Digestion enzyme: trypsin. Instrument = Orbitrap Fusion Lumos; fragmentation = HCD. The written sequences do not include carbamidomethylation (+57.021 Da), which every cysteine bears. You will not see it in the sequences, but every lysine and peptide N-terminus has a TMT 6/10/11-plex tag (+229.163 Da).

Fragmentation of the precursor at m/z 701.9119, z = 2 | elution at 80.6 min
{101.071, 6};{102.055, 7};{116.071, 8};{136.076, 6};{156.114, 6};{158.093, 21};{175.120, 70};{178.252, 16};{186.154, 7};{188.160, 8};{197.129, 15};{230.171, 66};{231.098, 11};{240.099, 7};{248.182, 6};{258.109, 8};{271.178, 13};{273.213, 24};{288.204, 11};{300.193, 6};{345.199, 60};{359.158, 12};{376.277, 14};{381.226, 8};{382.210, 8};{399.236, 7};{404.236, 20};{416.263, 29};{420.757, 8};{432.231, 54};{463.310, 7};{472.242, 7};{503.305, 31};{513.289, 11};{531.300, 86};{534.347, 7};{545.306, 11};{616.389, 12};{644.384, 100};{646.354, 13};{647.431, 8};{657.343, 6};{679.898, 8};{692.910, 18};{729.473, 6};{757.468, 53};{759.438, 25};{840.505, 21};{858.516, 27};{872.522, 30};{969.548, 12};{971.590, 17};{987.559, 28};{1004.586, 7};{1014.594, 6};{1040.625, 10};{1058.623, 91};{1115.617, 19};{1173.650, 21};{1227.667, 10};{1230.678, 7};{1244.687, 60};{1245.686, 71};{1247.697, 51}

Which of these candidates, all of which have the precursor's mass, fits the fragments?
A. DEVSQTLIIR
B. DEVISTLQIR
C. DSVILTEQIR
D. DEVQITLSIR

C, i.e. DSVILTEQIR. The b and y ions that match come to 5 for A, 7 for B, 17 for C and 5 for D.

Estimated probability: 99%
Fragment annotation:
644.384  b4
1058.623  y9
531.300  b3
175.120  y1
230.171  whole tag
345.199  b1
432.231  b2
757.468  b5
503.305  a3
872.522  y7
416.263  y3
987.559  b7
858.516  b6
759.438  y6
840.505  b6-H2O
158.093  y1-NH3
404.236  a2
1115.617  b8
692.910  precursor-H2O 2+
971.590  y8
271.178  y2-NH3
646.354  y5
359.158  int TEQ
616.389  a4
969.548  b7-H2O
513.289  b3-H2O
545.306  y4
288.204  y2
231.098  int TE
258.109  int EQ
240.099  int EQ-H2O
472.242  int LTEQ
102.055  imm. E
399.236  y3-NH3
300.193  int SVI
729.473  a5
101.071  imm. Q